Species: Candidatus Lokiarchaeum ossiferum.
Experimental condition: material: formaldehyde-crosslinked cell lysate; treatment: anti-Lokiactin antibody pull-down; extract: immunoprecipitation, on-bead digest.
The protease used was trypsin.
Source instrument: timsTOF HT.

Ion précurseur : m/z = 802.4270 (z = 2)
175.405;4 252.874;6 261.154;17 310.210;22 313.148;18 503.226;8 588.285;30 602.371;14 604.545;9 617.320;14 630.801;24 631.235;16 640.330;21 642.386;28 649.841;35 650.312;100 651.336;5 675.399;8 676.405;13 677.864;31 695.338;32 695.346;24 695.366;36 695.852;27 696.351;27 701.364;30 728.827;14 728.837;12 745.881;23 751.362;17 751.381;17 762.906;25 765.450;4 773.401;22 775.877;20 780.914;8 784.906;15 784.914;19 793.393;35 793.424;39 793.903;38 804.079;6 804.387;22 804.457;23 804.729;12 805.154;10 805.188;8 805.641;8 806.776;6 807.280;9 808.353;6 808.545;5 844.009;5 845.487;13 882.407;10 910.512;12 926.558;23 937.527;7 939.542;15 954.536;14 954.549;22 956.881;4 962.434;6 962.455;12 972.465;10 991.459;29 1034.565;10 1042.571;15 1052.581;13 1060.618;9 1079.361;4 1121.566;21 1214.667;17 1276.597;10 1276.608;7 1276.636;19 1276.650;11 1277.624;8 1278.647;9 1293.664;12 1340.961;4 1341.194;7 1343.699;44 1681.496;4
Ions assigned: y3 261.154; y6 650.312; y7 751.362; y9 962.455; y11++ 588.285; y12 1276.636; y13++ 695.366; y14++ 745.881; b6 642.386; b9 954.536; b11 1214.667; b12 1343.699; b3-H2O 310.210; b9-NH3 937.527; b10-NH3 1034.565; precursor-H2O++ 793.424; precursor-NH3++ 793.903; PNT internal 313.148
Best match: LTITGRPNTPYEGGK
P(correct): 99%
Modifications: none
Calculated monoisotopic mass: 1602.8366 Da
Precursor error: +1.8 ppm
Intensity explained: 34%
Bond coverage: 9 of 14
Observed mass: 1602.839 Da
Order taken from the database: G5-R6, P7-N8, P10-Y11, G13-K15